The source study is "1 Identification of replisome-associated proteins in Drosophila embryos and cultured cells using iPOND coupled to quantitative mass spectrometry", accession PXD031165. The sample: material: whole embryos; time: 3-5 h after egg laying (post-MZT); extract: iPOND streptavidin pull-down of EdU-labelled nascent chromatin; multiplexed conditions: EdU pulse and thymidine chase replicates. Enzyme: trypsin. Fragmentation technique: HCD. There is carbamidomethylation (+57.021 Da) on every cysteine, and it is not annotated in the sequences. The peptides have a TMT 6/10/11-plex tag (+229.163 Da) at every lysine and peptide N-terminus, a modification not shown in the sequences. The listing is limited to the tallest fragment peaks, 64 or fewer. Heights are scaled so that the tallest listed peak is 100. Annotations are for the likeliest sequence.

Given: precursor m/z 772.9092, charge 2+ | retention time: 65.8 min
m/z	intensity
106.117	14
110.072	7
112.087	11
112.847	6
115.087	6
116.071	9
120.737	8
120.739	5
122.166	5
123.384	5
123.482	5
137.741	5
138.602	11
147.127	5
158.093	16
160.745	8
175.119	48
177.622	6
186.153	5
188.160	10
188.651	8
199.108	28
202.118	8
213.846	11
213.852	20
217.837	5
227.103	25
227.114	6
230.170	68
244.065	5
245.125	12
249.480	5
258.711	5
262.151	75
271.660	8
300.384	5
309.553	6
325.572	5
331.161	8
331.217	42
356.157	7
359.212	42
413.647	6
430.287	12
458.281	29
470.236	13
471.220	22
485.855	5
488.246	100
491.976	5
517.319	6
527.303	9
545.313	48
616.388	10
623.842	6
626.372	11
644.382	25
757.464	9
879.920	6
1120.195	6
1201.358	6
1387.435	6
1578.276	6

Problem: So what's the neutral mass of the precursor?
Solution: Take the m/z, subtract 1.00728, multiply what remains by 2, and you get 1543.804 Da.

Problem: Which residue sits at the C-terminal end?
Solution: R = arginine.

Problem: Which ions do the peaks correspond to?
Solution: 175.119 y1+ +R, 262.151 y2+ +S, 488.246 y4+ +PE, 359.212 b1+ +E, 458.281 b2+ +V, 545.313 b3+ +S, 644.382 b4+ +V, 757.464 b5+ +L, 158.093 y1-NH3+, 245.125 y2-NH3+, 470.236 y4-H2O+, 471.220 y4-NH3+, 527.303 b3-H2O+, 626.372 b4-H2O+, 331.217 a1+, 430.287 a2+, 517.319 a3+, 616.388 a4+, 199.108 PE-CO internal, 227.103 PE internal, 112.087 immonium R-NH3, 230.170 cleaved tag

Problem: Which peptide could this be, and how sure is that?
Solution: EVSVLANDPESR (prob. 99%)

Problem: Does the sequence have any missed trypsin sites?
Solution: Missed sites: 0.

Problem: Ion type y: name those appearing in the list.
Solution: y1, y2 and y4.

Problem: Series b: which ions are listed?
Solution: b1, b2, b3, b4 and b5.